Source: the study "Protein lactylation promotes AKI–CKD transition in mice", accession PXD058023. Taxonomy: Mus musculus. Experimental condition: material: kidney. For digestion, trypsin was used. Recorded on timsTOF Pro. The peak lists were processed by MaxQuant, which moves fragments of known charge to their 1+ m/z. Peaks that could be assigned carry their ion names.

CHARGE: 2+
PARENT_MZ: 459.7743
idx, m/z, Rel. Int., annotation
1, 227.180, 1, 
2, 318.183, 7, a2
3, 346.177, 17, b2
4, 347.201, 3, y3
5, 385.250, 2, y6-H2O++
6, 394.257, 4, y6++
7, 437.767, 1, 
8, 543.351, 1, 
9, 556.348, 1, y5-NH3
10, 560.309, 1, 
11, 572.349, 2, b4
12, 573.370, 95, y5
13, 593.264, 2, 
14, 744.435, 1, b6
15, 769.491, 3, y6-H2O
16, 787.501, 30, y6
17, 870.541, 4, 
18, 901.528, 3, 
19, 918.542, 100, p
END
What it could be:
1. MK[hydroxyisobutyryl]LLTAR	90%
Modifications: hydroxyisobutyrylation on K2; Chemical formula: C40H75N11O11S; Precursor mass error: -3.0 ppm; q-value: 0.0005; From protein: Serine (or cysteine) peptidase inhibitor, clade A, member 3K (Serpina3k, A0A0R4J0I1); Protein positions: 245-251; Species: Mus musculus; Measured neutral mass: 917.534 Da